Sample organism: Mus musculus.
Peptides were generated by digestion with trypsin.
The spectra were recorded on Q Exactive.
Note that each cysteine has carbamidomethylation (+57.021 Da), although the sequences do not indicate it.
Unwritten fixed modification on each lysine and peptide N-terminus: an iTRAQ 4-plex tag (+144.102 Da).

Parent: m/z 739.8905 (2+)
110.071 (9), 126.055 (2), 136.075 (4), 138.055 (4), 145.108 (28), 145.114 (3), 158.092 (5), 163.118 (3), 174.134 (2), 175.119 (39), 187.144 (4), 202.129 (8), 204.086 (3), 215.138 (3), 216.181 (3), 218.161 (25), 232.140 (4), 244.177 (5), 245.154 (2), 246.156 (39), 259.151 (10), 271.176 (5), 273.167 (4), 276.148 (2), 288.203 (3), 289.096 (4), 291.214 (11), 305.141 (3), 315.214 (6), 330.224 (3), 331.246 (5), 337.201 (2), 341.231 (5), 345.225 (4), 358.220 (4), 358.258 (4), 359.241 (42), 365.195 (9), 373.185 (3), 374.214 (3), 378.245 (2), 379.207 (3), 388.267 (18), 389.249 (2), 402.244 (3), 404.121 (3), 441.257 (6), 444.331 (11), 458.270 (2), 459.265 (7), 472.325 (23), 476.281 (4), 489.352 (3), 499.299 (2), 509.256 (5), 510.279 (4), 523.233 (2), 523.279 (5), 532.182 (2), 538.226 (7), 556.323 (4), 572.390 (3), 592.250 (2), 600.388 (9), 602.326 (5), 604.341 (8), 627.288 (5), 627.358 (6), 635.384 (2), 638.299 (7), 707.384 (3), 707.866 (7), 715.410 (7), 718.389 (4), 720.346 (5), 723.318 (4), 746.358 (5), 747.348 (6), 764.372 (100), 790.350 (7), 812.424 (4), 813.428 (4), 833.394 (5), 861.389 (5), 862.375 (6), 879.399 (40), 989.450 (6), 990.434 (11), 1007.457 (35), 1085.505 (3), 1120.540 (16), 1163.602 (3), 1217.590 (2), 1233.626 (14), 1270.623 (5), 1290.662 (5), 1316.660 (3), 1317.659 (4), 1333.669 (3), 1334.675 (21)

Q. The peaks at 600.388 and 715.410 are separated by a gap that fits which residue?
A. Gap 115.022: asparagine (N) with deamidation, residue mass 115.027.

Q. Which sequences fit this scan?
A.
#1 TLIQN(+0.98)CGASTIR (confidence 99%)

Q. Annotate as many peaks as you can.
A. whole tag 145.108, y1-NH3 158.092, y1 175.119, internal TI-CO 187.144, internal TI 215.138, a1 218.161, b1 246.156, y2-NH3 271.176, y2 288.203, internal CGA 289.096, a2 331.246, b2-H2O 341.231, b2 359.241, y3 389.249, internal QN(+0.98)C 404.121, a3 444.331, y4-H2O 458.270, b3 472.325, y4 476.281, a4 572.390, b4 600.388, y6 604.341, b5 715.410, y7-H2O 746.358, y7-NH3 747.348, y7 764.372, y8-H2O 861.389, y8-NH3 862.375, y8 879.399, y9-H2O 989.450, y9-NH3 990.434, y9 1007.457, y10 1120.540, y11 1233.626

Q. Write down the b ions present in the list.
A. b1, b2, b3, b4 and b5.

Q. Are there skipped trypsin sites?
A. It has none.

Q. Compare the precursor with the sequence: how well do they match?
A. Calculated m/z: 739.8913; error: -1.1 ppm.